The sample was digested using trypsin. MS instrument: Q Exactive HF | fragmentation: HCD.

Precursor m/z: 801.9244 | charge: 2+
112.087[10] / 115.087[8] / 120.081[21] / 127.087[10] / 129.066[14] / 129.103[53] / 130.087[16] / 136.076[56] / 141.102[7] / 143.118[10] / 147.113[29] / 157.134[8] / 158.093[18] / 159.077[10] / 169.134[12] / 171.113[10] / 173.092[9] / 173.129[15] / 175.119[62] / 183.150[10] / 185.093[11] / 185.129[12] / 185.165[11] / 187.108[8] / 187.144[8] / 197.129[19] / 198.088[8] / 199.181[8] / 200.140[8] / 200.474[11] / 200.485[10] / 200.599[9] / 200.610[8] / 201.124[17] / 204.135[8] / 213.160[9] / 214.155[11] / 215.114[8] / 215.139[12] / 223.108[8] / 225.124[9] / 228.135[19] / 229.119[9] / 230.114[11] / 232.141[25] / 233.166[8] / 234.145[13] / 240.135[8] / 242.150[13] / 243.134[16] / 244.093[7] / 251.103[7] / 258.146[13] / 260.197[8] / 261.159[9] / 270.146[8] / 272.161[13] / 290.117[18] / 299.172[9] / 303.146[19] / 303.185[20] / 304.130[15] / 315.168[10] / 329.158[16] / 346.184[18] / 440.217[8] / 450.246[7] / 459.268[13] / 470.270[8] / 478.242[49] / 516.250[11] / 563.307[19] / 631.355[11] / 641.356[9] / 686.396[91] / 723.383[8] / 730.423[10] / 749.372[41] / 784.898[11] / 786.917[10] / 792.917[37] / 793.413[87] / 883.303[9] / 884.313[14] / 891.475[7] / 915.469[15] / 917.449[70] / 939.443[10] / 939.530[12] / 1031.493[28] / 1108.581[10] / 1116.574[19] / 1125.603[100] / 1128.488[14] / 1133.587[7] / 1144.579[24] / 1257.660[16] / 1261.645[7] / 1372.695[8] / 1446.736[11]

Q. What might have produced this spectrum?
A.
1. ASYRPLNDNIINGR	0.99

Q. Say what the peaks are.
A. 112.087 = imm(R-17), 136.076 = imm(Y), 158.093 = y1-17, 159.077 = b2, 175.119 = y1, 200.140 = LN-28 internal, 215.114 = y2-17, 223.108 = SY-28 internal, 228.135 = LN internal, 232.141 = y2, 251.103 = SY internal, 304.130 = b3-18, 329.158 = y3-17, 346.184 = y3, 440.217 = PLND internal, 450.246 = a4, 459.268 = y4, 478.242 = b4, 516.250 = b9^2, 563.307 = y10^2, 641.356 = y11^2, 686.396 = y6, 792.917 = parent-18^2, 793.413 = parent-17^2, 915.469 = y8, 917.449 = b8, 1031.493 = b9, 1108.581 = y10-17, 1125.603 = y10, 1144.579 = b10, 1257.660 = b11